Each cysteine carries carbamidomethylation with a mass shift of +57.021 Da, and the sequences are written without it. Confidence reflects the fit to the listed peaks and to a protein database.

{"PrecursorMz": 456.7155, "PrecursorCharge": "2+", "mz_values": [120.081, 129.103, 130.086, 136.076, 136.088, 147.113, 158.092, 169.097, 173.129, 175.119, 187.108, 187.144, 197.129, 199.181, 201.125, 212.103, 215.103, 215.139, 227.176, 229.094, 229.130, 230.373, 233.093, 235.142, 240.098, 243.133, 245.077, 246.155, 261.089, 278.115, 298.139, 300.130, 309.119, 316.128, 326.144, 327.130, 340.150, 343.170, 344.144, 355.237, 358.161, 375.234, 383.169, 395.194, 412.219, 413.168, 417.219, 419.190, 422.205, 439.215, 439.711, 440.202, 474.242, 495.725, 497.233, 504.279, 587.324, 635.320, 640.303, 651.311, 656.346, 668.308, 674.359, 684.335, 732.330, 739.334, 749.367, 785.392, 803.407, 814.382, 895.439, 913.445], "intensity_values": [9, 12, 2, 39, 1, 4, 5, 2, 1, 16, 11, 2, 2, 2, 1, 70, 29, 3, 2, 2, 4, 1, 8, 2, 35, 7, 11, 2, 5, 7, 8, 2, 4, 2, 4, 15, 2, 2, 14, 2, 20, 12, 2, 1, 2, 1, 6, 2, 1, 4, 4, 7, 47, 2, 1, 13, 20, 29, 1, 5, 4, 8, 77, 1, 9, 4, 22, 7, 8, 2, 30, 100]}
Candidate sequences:
- YNMELSR | very likely
Modifications: none
Molecular formula: C38H61N11O13S
Error: -0.7 ppm
Explained intensity: 20%
Backbone bonds with an ion: 5 of 6
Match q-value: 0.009
Observed mass: 911.416 Da
Marked peaks: Y immonium at 136.08, y1-NH3 at 158.09, y1 at 175.12, b2-NH3 at 261.09, b2 at 278.12, y3 at 375.23, y4 at 504.28, y5 at 635.32, y6-NH3 at 732.33, y6 at 749.37

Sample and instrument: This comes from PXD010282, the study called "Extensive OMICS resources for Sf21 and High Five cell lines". The study covers Spodoptera frugiperda and Trichoplusia ni. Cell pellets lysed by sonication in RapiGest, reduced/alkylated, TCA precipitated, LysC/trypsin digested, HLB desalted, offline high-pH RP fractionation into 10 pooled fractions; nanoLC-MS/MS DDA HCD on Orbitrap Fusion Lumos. Sample details: strain: High Five; material: cells; extract: tryptic peptides, high pH reversed-phase prefractionated; method: MaxQuant Andromeda peak list, HCD FTMS. Proteolysis was carried out with trypsin. The software merged each recognised isotope cluster into one peak at charge 1.